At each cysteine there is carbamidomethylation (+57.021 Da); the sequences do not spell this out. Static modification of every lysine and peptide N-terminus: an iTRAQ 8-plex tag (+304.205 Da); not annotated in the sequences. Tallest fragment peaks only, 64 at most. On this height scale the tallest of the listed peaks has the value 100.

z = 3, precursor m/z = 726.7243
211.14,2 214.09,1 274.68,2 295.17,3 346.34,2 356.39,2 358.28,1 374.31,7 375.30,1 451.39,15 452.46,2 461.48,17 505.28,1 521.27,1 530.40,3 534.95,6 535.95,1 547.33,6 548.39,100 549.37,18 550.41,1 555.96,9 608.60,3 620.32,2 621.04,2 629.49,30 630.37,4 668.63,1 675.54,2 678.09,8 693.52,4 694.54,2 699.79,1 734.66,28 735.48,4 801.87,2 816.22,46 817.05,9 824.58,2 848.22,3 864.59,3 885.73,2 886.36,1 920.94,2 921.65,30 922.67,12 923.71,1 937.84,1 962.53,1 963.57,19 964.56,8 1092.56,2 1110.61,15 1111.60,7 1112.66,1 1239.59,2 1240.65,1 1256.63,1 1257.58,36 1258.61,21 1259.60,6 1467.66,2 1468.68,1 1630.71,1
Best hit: TLDDDVFM(+15.99)PLYPK [confident, 99%]
Elemental formula: C86[13C]14H156N20[15N]2O29S; Calculated mass: 2177.1540 Da; Precursor mass error: -1.3 ppm; Explained intensity: 83%; Backbone bonds with an ion: 7 of 12; Residues whose order the peaks leave open: T1-V6
Assignments:
| m/z | ion |
|---|---|
| 451.39 | y1 |
| 548.39 | y2 |
| 824.58 | y4 |
| 921.65 | y5 |
| 461.48 | y5 2+ |
| 534.95 | y6 2+ |
| 608.60 | y7 2+ |
| 963.57 | b6 |
| 1110.61 | b7 |
| 555.96 | b7 2+ |
| 1257.58 | b8 |
| 629.49 | b8 2+ |
| 678.09 | b9 2+ |
| 734.66 | b10 2+ |
| 816.22 | b11 2+ |
| 530.40 | y2-H2O |
| 693.52 | y3-H2O |
| 1092.56 | b7-H2O |
| 452.46 | y1 isotope |
| 549.37 | y2 isotope |
| 694.54 | y3-H2O isotope |
| 922.67 | y5 isotope |
| 964.56 | b6 isotope |
| 1111.60 | b7 isotope |
| 1258.61 | b8 isotope |

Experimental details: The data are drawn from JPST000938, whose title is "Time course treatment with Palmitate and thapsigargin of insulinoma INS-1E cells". Sample origin: Rattus rattus. Proteins digested, iTRAQ 8-plex labelled, pooled, fractionated by liquid chromatography (fractions each run separately), analysed by LC-MS/MS on LTQ Orbitrap Velos. Recorded for this sample: material: INS-1E insulinoma cells; strain: INS-1E. The digesting enzyme was trypsin. The mass spectrometer used was LTQ Orbitrap Velos, with CID as the fragmentation method. MS2 resolution: low (0.5 m/z tolerance).